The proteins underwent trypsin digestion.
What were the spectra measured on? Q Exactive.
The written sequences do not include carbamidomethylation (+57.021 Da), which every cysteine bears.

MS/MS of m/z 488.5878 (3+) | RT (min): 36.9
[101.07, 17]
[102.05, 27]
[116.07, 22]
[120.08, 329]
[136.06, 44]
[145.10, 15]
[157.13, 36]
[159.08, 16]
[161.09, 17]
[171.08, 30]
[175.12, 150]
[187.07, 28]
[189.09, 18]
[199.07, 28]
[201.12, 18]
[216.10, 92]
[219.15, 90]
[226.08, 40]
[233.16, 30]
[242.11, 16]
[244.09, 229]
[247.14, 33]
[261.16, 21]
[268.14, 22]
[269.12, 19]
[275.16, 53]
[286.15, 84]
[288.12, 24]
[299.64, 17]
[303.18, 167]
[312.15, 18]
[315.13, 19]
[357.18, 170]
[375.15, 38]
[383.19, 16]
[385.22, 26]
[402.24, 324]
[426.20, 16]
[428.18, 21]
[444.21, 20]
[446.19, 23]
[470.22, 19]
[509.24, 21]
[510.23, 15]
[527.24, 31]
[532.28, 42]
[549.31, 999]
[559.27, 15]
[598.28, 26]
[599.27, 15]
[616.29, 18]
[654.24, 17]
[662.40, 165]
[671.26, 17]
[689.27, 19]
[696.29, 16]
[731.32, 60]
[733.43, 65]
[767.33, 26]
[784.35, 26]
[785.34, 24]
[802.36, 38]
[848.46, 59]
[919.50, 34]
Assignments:
mz,ion
175.12,y1 +R
303.18,y2 +Q
402.24,y3 +V
549.31,y4 +F
275.16,y4^2
662.40,y5 +I
733.43,y6 +A
848.46,y7 +D
919.50,y8 +A
244.09,b2 +NE
357.18,b3 +I
444.21,b4 +S
616.29,b6 +TA
731.32,b7 +D
802.36,b8 +A
286.15,y2-NH3
385.22,y3-NH3
532.28,y4-NH3
226.08,b2-H2O
426.20,b4-H2O
527.24,b5-H2O
598.28,b6-H2O
784.35,b8-H2O
216.10,a2
159.08,internal-AD-CO
161.09,internal-ST-CO
171.08,internal-ST-H2O
187.07,internal-AD
189.09,internal-ST
201.12,internal-IS
219.15,internal-FV-CO
233.16,internal-IF-CO
247.14,internal-FV
261.16,internal-IF
288.12,internal-TAD
375.15,internal-STAD
101.07,immonium Q
102.05,immonium E
120.08,immonium F
Ranked matches: {"NEISTADAIFVQR": "firm, 99%"}
Backbone bonds with an ion: 11 of 12
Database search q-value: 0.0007
Neutral mass: 1462.742 Da
Order not fixed by the main ion series: N1-E2